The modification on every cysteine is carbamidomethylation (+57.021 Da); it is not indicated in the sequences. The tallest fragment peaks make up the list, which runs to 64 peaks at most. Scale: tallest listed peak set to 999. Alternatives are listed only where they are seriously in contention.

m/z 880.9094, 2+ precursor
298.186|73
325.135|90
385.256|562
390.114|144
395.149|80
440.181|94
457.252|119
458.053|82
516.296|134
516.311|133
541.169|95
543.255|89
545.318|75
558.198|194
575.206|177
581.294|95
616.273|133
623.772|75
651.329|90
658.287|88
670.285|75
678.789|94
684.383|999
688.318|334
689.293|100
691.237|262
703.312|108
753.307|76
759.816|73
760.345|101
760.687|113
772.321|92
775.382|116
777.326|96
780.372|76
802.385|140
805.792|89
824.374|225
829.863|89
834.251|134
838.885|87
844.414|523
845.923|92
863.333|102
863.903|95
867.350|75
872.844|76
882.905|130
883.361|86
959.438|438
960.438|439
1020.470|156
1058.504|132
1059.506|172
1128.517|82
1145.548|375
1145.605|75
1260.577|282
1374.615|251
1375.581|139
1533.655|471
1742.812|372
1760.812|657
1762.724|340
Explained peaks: 385.256 -> y3 +PLR, 516.296 -> y4 +M, 684.383 -> y6 +PA, 844.414 -> y7 +C, 959.438 -> y8 +D, 1058.504 -> y9 +V, 1145.548 -> y10 +S, 1260.577 -> y11 +D, 1374.615 -> y12 +N, 824.374 -> y14++ +LC, 616.273 -> b5, 703.312 -> b6 +S, 802.385 -> b7 +V, 1128.517 -> y10-NH3, 1760.812 -> precursor, 960.438 -> y8 M+1, 1059.506 -> y9 M+1
Peptide: LLCNDSVDCPAMPLR 0.99
Modifications: only the fixed ones
Error: -0.7 ppm
Explained intensity: 48%
Protein: Fibulin-1 (fbln1, A0A8C9Z0E9)
Neutral mass: 1759.804 Da
Order taken from the database: L2-C3, P10-A11, P13-R15

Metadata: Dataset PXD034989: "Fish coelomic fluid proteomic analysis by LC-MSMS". Digested with trypsin. Which instrument? timsTOF Pro.